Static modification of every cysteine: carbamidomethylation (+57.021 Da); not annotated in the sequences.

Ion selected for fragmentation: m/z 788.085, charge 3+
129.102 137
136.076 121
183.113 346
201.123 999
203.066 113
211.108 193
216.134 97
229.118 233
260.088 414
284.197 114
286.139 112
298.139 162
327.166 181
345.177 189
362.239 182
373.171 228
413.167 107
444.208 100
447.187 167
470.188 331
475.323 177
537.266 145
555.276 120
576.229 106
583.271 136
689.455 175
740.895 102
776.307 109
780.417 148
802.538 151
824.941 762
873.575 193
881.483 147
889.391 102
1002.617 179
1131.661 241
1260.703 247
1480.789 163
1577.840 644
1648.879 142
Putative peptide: EVSDGIIAPGYEEEALTILSKK (confidence 0.99)
PTMs: none | Calculated mass: 2361.2315 Da | Backbone bonds with an ion: 13 of 21 | Protein match: Bifunctional purine biosynthesis protein ATIC (ATIC, P31939) | Position in protein: 336-357 | Species: Homo sapiens | Measured neutral mass: 2361.233 Da
What each peak is: {"y1-H2O": 129.10, "immonium Y": 136.08, "a2": 201.12, "internal SD": 203.07, "b2-H2O": 211.11, "internal SK": 216.13, "b2": 229.12, "internal SDG": 260.09, "internal GII": 284.20, "internal DGI": 286.14, "b3-H2O": 298.14, "y3": 362.24, "internal SDGI": 373.17, "b4-H2O": 413.17, "internal PGYE": 447.19, "b5-H2O": 470.19, "y4": 475.32, "internal PGYEE": 576.23, "b6-H2O": 583.27, "y6": 689.46, "y13++": 740.90, "y14-H2O++": 780.42, "y7": 802.54, "y15++": 824.94, "y8": 873.58, "y16++": 881.48, "y9": 1002.62, "y10": 1131.66, "y11": 1260.70, "y13": 1480.79, "y14": 1577.84, "y15": 1648.88}

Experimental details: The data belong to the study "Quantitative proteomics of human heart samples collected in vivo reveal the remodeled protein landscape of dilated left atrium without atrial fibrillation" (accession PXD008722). Sample from Homo sapiens. Sample details: material: right atrium biopsy; clinical group: mitral valve regurgitation; fraction: 1. Proteins were proteolysed with trypsin. These are HCD spectra acquired on Q Exactive.